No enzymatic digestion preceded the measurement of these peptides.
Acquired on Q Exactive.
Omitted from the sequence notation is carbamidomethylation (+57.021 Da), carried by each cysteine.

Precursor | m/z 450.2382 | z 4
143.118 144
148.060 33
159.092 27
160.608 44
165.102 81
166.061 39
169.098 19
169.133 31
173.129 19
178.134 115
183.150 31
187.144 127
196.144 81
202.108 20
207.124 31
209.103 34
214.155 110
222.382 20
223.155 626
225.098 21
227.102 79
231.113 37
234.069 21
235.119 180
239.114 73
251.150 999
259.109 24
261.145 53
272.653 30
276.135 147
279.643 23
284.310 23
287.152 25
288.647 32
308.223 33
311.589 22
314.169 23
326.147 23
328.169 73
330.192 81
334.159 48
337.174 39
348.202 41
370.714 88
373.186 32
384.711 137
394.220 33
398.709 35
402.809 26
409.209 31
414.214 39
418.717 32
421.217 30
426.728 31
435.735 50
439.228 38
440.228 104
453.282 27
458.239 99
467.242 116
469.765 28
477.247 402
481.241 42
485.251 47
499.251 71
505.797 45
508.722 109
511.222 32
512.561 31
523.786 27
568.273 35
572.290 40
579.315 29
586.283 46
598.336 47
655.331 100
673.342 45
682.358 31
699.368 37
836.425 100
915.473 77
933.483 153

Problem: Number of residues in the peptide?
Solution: Residues: 15.

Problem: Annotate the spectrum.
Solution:
148.060 y1
207.124 int PH-CO
223.155 a2
225.098 int SH
227.102 int PE
235.119 int PH
239.114 int HT
251.150 b2
261.145 y2
276.135 int FQ
326.147 int SHT
330.192 b3-H2O
348.202 b3
418.717 y7++
439.228 int LSHT
458.239 y8-H2O++
467.242 y8++
477.247 b4
481.241 y4-H2O
499.251 y4
523.786 y9++
568.273 y5-H2O
572.290 int PHLSH
586.283 y5
673.342 int PHLSHT
699.368 y6
836.425 y7
915.473 y8-H2O
933.483 y8

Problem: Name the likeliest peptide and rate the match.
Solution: HIPEFQLPHLSHTIE - very strong, 99%

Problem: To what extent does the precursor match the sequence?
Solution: Calc. m/z 450.2375, error +1.5 ppm.